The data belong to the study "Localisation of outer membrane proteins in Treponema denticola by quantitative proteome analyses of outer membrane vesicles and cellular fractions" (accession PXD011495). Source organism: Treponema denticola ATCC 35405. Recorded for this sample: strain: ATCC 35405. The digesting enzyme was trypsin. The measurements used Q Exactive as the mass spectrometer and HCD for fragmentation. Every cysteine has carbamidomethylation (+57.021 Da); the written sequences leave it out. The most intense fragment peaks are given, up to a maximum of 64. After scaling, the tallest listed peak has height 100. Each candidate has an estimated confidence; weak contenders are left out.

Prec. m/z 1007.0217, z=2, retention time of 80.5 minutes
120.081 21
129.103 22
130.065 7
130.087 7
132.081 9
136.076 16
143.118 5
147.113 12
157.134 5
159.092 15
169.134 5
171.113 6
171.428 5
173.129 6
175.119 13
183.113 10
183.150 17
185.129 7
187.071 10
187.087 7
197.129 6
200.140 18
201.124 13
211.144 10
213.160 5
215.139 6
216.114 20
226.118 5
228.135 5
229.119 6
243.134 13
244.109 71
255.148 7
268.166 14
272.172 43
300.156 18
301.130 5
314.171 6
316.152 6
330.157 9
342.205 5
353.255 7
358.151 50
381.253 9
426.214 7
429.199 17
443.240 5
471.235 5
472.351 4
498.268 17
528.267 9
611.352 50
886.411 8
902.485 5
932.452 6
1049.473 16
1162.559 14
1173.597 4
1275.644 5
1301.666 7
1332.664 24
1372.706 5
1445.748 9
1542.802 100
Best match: DALEVLAGAAAEGDEELLVK
Confidence in the match: 90%
Other possibilities: nothing close
PTMs: none; Monoisotopic mass: 2012.0314 Da; Intensity explained: 14%; Bond coverage: 10 of 19; Source protein: Elongation factor G (TDE_0947, Q73P52); Species: Treponema denticola; Precursor neutral mass: 2012.029 Da; Order taken from the database: D1-A2, G8-A9, A10-E12, G13-E16, L17-V19
Assignments: 129.103 is y1-H2O+, 300.156 is b3+, 429.199 is b4+, 147.113 is y1+, 187.071 is b2+, 528.267 is b5+, 130.087 is y1-NH3+, 1301.666 is y13+, 1372.706 is y14+, 902.485 is y8+, 1173.597 is y11+, 472.351 is y4+